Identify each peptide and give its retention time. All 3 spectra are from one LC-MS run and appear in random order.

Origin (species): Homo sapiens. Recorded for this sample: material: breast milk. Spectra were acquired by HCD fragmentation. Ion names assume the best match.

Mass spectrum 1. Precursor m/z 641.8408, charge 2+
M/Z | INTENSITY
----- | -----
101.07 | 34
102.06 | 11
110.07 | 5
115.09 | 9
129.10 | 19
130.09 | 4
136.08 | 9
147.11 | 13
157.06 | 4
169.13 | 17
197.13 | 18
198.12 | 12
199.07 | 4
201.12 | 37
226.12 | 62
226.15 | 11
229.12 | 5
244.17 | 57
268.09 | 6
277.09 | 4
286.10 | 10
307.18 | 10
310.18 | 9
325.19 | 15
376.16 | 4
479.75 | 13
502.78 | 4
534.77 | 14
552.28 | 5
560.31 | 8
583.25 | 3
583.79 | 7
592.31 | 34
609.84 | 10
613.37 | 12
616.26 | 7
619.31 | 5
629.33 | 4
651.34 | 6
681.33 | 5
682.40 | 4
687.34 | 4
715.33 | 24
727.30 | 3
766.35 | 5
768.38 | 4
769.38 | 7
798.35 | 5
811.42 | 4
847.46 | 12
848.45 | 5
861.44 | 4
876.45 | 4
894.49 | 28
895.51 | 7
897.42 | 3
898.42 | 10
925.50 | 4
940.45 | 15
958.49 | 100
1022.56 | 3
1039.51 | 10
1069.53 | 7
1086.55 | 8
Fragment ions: 147.11 -> y1; 244.17 -> y2; 619.31 -> y5; 861.44 -> y7; 958.49 -> y8; 479.75 -> y8++; 1086.55 -> y9; 592.31 -> y10++; 197.13 -> b2; 325.19 -> b3; 940.45 -> b8; 1039.51 -> b9; 129.10 -> y1-H2O; 130.09 -> y1-NH3; 894.49 -> y8-CH4SO; 1022.56 -> y9-CH4SO; 1069.53 -> y9-NH3; 534.77 -> y9-H2O++; 583.79 -> y10-NH3++; 307.18 -> b3-H2O; 876.45 -> b8-CH4SO; 169.13 -> a2; 609.84 -> p-CH4SO++; 198.12 -> internal PQ-CO; 201.12 -> internal EV-CO; 226.12 -> internal PQ; 229.12 -> internal EV; 277.09 -> internal M(ox)E; 376.16 -> internal M(ox)EV; 616.26 -> internal PEIM(ox)E; 715.33 -> internal PEIM(ox)EV; 101.07 -> immonium Q; 102.06 -> immonium E
Peptide matches:
* VPQPEIM(ox)EVPK 0.99
Elution time: 25.4 minutes

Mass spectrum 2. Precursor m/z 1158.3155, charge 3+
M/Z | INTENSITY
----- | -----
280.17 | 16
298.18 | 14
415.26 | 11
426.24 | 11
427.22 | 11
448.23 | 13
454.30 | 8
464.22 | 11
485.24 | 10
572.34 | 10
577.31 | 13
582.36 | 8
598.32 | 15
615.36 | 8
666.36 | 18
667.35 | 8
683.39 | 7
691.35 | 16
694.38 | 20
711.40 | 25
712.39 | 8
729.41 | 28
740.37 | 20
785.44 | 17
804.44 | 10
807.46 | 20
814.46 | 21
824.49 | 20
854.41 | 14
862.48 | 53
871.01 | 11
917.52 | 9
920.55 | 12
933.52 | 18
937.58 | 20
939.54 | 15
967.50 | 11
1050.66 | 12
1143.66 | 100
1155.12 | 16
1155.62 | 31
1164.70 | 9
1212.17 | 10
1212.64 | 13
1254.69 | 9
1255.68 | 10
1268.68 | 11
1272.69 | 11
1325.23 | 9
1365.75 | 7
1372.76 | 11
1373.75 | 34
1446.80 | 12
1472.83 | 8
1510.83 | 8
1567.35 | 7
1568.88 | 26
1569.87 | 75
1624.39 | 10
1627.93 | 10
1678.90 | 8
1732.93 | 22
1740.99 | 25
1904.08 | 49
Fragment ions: 415.26 -> y4; 666.36 -> y6; 862.48 -> y8; 933.52 -> y9; 1143.66 -> y11; 572.34 -> y11++; 1272.69 -> y12; 1373.75 -> y13; 1472.83 -> y14; 1569.87 -> y15; 785.44 -> y15++; 1732.93 -> y16; 1155.12 -> y21++; 1268.68 -> y23++; 1325.23 -> y24++; 1567.35 -> y28++; 454.30 -> b4; 582.36 -> b5; 711.40 -> b6; 824.49 -> b7; 937.58 -> b8; 1050.66 -> b9; 1164.70 -> b10; 1627.93 -> b14; 814.46 -> b14++; 1740.99 -> b15; 871.01 -> b15++; 1904.08 -> b16; 1254.69 -> y12-H2O; 1255.68 -> y12-NH3; 1372.76 -> y25-H2O++; 694.38 -> b6-NH3; 807.46 -> b7-NH3; 920.55 -> b8-NH3; 280.17 -> internal PVT-H2O; 298.18 -> internal PVT; 426.24 -> internal LNPT; 427.22 -> internal PVTQ(deam); 448.23 -> internal PVHN; 464.22 -> internal PTHQ; 485.24 -> internal LNQE; 577.31 -> internal PTHQI; 615.36 -> internal PLAPVH; 740.37 -> internal PTHQIY; 1155.62 -> y21++ isotope
Peptide matches:
* LLLNQELLLNPTHQIYPVTQ(deam)PLAPVHNPISV 0.99
Elution time: 47.9 minutes

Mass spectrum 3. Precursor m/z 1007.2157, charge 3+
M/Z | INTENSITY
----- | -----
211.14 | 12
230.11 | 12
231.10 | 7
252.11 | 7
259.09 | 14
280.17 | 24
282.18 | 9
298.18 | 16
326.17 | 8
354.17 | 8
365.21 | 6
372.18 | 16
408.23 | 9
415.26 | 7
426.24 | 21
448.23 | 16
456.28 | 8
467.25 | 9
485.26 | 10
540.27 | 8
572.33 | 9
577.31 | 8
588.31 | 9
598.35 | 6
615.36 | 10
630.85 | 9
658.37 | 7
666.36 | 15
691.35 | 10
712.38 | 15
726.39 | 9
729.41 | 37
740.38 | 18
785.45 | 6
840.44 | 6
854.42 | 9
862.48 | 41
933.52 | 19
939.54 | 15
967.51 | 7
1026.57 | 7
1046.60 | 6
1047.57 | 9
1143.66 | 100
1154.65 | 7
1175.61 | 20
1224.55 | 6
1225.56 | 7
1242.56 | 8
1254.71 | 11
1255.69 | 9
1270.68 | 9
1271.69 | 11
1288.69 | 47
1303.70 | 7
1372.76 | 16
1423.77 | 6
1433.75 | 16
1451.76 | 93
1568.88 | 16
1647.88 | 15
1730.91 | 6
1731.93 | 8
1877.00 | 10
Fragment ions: 415.26 -> y4; 666.36 -> y6; 862.48 -> y8; 933.52 -> y9; 1046.60 -> y10; 1143.66 -> y11; 572.33 -> y11++; 1372.76 -> y13; 1568.88 -> y15; 259.09 -> b2; 372.18 -> b3; 485.26 -> b4; 598.35 -> b5; 712.38 -> b6; 1175.61 -> b10; 588.31 -> b10++; 1288.69 -> b11; 1451.76 -> b12; 726.39 -> b12++; 1647.88 -> b14; 1877.00 -> b16; 354.17 -> b3-H2O; 467.25 -> b4-H2O; 1270.68 -> b11-H2O; 1433.75 -> b12-H2O; 1730.91 -> b15-H2O; 231.10 -> a2; 1423.77 -> a12; 211.14 -> internal PL; 230.11 -> internal TQ; 252.11 -> internal HN; 280.17 -> internal PVT-H2O; 282.18 -> internal PLA; 298.18 -> internal PVT; 426.24 -> internal LNPT; 448.23 -> internal PVHN; 577.31 -> internal PTHQI; 615.36 -> internal PLAPVH; 658.37 -> internal PVHNPI; 740.38 -> internal PTHQIY; 1271.69 -> b11-H2O isotope; 1731.93 -> b15-H2O isotope
Peptide matches:
* Q(deam)ELLLNPTHQIYPVTQPLAPVHNPISV 0.99
Elution time: 42.2 minutes